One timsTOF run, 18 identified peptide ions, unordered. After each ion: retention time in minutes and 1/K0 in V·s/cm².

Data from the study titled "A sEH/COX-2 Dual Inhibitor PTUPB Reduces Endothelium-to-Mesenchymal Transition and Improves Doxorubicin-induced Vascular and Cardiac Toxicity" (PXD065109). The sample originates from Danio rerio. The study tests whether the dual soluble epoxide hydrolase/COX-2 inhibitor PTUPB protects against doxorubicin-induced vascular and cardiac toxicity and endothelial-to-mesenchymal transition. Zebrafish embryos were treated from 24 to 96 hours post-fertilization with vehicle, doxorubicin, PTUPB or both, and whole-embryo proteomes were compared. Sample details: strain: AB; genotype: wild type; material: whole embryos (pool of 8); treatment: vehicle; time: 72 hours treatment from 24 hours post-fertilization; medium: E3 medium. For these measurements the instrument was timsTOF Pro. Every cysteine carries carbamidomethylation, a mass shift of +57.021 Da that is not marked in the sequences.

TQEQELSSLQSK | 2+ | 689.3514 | 50.2 min | 0.940
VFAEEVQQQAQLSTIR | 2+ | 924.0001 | 62.6 min | 1.107
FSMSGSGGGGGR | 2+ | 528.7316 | 22.3 min | 0.790
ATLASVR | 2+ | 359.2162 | 22.4 min | 0.713
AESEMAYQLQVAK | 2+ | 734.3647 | 57.1 min | 0.971
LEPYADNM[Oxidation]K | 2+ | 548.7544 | 50.1 min | 0.817
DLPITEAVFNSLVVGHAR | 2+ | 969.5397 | 68.5 min | 1.200
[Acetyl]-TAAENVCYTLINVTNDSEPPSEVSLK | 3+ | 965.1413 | 59.4 min | 1.077
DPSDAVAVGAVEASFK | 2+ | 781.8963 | 62.1 min | 1.087
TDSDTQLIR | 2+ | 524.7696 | 52.5 min | 0.816
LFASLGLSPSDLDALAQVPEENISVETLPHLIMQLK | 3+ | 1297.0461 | 68.9 min | 1.199
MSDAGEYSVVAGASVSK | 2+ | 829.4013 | 53.0 min | 1.039
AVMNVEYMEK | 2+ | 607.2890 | 60.8 min | 0.910
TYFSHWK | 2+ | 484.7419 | 67.7 min | 0.796
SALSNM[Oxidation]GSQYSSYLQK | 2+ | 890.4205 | 53.0 min | 1.057
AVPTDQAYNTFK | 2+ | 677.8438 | 53.2 min | 0.925
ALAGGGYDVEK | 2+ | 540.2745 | 52.1 min | 0.845
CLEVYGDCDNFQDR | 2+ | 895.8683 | 55.5 min | 1.043